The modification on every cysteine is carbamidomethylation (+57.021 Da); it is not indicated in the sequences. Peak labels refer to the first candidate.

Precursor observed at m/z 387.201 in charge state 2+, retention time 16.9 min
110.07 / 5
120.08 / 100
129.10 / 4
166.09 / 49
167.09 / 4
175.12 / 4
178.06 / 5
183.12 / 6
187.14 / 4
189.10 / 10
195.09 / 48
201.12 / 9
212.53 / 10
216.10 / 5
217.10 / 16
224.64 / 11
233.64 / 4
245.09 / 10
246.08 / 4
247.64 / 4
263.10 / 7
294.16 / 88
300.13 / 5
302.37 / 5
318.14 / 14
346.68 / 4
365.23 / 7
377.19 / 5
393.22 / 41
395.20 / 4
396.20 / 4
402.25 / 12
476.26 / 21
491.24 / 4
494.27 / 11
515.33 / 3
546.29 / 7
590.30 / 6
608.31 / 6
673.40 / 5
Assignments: y1 (166.09) | b2 (195.09) | b3 (294.16) | b4 (393.22) | b5 (494.27) | b5++ (247.64) | b6 (608.31) | y2-NH3 (263.10) | b5-H2O (476.26) | b6-H2O (590.30) | a2 (167.09) | a4 (365.23) | int. VT (201.12) | int. TN (216.10) | imm H (110.07) | imm F (120.08)
Best candidate: GHVVTNF
Estimated confidence: 95%
Calculated mass: 772.3868 Da | Explained intensity: 72% | Bonds covered: 5 of 6 | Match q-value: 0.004 | Measured neutral mass: 772.387 Da | Order not shown by the fragments: G1-H2

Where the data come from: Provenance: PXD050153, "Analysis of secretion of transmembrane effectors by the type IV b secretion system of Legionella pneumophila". The origin of the sample is Legionella pneumophila. Enzyme used for proteolysis: trypsin. Mass spectrometer: Q Exactive. Fragmentation method: HCD.